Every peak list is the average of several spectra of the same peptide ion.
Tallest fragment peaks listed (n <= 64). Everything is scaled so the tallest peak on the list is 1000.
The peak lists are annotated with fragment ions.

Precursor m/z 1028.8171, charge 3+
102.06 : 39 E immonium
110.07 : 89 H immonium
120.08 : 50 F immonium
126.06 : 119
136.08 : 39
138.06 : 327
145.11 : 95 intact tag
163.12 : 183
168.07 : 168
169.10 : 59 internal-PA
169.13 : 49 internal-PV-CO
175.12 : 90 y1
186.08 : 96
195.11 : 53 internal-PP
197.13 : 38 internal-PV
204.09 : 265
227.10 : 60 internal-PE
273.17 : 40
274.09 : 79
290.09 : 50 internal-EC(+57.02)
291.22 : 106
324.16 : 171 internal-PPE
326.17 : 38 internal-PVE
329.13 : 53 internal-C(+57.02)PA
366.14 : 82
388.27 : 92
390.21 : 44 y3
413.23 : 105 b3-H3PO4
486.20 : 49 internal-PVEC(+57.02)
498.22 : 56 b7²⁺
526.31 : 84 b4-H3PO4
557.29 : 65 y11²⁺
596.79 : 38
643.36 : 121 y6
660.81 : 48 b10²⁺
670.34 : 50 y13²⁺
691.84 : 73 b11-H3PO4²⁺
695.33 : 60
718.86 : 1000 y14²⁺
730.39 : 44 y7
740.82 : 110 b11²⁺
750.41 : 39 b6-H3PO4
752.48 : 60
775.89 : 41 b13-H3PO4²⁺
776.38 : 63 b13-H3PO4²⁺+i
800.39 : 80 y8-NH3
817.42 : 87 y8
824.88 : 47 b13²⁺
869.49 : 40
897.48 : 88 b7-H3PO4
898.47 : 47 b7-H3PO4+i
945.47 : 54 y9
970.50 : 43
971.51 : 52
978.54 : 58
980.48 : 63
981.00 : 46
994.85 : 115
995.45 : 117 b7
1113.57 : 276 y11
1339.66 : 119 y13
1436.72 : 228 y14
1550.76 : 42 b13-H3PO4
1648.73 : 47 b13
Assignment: (+144.10)-ANT(+79.97)LSHFPVEC(+57.02)PAPPEPAQSSPGVSQR [55%]; or (+144.10)-ANTLS(+79.97)HFPVEC(+57.02)PAPPEPAQSSPGVSQR [40%]
The peaks do not settle the modification site.

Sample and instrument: Organism(s): Mus musculus. Ion dissociation was performed by HCD.